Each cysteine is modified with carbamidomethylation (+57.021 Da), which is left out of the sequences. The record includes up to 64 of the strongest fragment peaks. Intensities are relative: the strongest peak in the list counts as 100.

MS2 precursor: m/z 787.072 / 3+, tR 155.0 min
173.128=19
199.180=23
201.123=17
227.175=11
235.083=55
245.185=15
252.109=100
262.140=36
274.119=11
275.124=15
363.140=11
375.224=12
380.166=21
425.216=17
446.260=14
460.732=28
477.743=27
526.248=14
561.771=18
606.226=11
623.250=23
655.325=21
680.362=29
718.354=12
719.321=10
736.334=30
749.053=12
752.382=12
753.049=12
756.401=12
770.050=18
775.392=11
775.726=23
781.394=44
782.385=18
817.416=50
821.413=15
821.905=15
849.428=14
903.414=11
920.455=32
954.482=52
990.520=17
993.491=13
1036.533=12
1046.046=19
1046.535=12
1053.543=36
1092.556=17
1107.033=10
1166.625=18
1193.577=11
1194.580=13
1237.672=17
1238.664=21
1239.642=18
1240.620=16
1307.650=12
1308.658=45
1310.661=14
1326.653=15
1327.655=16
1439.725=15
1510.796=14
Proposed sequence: NHQNEIIAMAALVHHSFALDK 99%
Modified residues: none | Elemental formula: C104H163N31O30S | Monoisotopic mass: 2358.1903 Da | Bond coverage: 18 of 20 | Protein: DNA polymerase alpha catalytic subunit (POLA1, P09884) | Position in protein: 552-572 | Taxon: Homo sapiens | Measured neutral mass: 2358.194 Da | Order not fixed by the main ion series: N4-E5, S16-F17
Peak assignments:
252.109	b2+
235.083	b2-NH3+
954.482	y8+
817.416	y7+
781.394	parent-NH3+++
262.140	y2+
1053.543	y9+
920.455	b8+
736.334	b6+
680.362	y6+
460.732	b8++
477.743	y8++
199.180	int II-CO
623.250	b5+
380.166	b3+
1046.046	y19-NH3++
561.771	b10++
1166.625	y10+
990.520	y18++
425.216	b7++
1237.672	y11+
275.124	int HH
1439.725	y13+
446.260	y4+
526.248	b9++
849.428	b7+
1510.796	y14+
1194.580	b11+ iso1
1036.533	y9-NH3+
375.224	y3+
749.053	y20+++
1193.577	b11+
274.119	int AMA
227.175	int II
606.226	b5-NH3+
363.140	b3-NH3+
903.414	b8-NH3+
719.321	b6-NH3+
1107.033	b20++

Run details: The biological source of the sample is Homo sapiens. Sample details: strain: LoVo. Proteins were proteolysed with trypsin. The peptide ions were fragmented by HCD.